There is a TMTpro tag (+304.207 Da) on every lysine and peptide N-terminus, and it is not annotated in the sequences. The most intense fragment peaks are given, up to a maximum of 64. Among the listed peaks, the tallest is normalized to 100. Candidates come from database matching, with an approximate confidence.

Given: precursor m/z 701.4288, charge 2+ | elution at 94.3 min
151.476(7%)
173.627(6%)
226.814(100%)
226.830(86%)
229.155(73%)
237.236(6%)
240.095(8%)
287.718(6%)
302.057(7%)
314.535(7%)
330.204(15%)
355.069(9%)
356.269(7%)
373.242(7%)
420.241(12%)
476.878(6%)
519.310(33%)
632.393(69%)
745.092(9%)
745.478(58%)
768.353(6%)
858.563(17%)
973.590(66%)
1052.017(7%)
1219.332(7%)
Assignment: DVLLLDVTPL
Confidence: 0.99
Theoretical neutral mass: 1400.8451 Da
Intensity explained: 54%
Protein match: Chaperone protein DnaK (dnaK, Q6MNF8)
Protein positions: 380-389
Protein's organism: Bdellovibrio bacteriovorus
Fragment annotation: y2 229.155, y3 330.204, b1 420.241, b2 519.310, b3 632.393, b4 745.478, b5 858.563, b6 973.590

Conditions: Protease used: trypsin. The instrument used was Orbitrap Fusion Lumos.